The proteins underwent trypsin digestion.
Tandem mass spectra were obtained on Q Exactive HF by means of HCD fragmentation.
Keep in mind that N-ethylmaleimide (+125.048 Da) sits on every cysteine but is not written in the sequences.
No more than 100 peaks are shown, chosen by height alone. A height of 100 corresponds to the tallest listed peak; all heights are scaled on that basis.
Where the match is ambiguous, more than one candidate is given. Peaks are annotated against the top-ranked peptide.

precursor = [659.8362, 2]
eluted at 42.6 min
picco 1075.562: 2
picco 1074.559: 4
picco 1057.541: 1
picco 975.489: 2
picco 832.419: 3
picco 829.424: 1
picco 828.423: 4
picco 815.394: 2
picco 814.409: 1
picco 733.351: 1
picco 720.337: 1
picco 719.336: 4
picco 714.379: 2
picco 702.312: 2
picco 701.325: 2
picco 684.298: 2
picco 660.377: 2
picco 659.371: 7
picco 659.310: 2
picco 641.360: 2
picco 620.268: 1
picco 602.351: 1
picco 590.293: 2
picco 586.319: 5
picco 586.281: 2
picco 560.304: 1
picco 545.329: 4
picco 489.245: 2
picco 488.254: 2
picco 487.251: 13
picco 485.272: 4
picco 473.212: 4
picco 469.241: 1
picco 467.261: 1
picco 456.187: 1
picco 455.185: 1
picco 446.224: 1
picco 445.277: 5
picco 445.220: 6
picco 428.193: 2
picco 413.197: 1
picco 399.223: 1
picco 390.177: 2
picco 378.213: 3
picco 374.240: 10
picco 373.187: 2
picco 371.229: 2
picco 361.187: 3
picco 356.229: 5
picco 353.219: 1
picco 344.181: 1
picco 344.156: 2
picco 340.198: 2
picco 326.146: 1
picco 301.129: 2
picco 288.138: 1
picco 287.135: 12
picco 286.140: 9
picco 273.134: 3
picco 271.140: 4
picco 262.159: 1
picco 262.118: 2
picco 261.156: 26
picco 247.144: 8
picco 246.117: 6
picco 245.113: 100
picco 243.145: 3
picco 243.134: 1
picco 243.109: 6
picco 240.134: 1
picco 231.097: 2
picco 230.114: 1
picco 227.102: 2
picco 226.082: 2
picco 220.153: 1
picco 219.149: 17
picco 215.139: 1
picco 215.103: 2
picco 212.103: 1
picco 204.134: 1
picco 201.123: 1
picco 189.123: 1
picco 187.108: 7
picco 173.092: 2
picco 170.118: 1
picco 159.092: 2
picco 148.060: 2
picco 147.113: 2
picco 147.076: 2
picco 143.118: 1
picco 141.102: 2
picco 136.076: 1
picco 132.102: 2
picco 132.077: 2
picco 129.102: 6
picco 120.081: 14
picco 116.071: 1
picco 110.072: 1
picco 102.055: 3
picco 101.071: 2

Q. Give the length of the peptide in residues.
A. 10 amino acid residues.

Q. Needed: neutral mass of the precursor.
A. 1317.658 Da, calculated as (m/z − 1.00728) × 2.

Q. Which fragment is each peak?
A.
y1 148.060
y2 245.113
y3 487.251
b2 247.144
b3 361.187
b4 489.245
b5 590.293
b6 719.336
b7 832.419
b8 1074.559
y2-H2O 227.102
y3-H2O 469.241
b3-NH3 344.156
b6-H2O 701.325
b6-NH3 702.312
b7-H2O 814.409
b7-NH3 815.394
a2 219.149
int QT-H2O 212.103
int EI-CO 215.139
int QT 230.114
int TE 231.097
int NQ 243.109
int EI 243.134
int FN 262.118
int K(+114.04)P 340.198
int TEI 344.181
int IK(+114.04) 356.229
int FNQ 390.177
int EIK(+114.04)-H2O 467.261
int EIK(+114.04) 485.272
int TEIK(+114.04) 586.319
immonium Q 101.071
immonium E 102.055
immonium F 120.081
a2 M+1 220.153
y2 M+1 246.117
y3 M+1 488.254
b6 M+1 720.337
b8 M+1 1075.562

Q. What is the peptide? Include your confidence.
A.
1. VFNQTEIK(+114.04)PE, 0.99

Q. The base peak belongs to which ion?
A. m/z 245.113 is assigned as y2, that is, the last 2 residues (PE), charge 1+.

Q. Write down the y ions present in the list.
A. y1, y2 and y3.